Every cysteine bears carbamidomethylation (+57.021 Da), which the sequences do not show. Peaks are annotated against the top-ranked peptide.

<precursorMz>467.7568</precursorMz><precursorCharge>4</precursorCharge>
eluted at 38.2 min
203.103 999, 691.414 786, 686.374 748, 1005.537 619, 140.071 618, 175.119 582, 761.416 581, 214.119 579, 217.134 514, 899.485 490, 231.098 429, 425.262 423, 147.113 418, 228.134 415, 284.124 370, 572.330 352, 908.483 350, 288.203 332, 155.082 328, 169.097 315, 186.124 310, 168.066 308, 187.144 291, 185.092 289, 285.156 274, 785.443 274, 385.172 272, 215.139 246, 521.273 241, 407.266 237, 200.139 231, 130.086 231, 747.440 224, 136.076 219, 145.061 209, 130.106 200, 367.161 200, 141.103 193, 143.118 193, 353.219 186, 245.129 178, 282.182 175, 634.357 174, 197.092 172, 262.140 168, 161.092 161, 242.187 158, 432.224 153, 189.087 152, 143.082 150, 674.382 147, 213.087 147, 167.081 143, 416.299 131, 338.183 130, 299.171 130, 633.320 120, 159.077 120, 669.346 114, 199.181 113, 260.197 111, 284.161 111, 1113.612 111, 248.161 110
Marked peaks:
175.119: y1
203.103: a2
213.087: b2-H2O
231.098: b2
284.124: int PGE
288.203: y2
385.172: int PGET
425.262: y3
572.330: y4
669.346: y5-NH3
686.374: y5
785.443: y6
899.485: y7
1113.612: y9
Call: TELKPGETLNVNFHLR
Chance of being right: 99%
Modifications: none; Chemical formula: C83H134N24O25; Theoretical neutral mass: 1866.9952 Da; Share of listed intensity explained: 31%; Backbone bonds with an ion: 9 of 15; Protein match: Complement C3 (C3, A0A9L0RG95); Residues: 535-550; Protein's organism: Equus caballus; Precursor neutral mass: 1866.998 Da

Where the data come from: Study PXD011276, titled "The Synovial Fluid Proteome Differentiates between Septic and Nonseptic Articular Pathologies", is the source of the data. Material from Equus caballus was analysed. Synovial fluid treated with hyaluronidase, low-abundance proteins enriched with ProteoMiner beads, on-bead trypsin digestion with RapiGest; nano-LC C18 2 h gradient, Q Exactive HF positive DDA top12 HCD; Progenesis QI label-free quantification. Recorded for this sample: material: synovial fluid; health: healthy; collection: post mortem, abattoir; extract: ProteoMiner low-abundance protein enrichment, on-bead tryptic digest. Proteolysis was carried out with trypsin.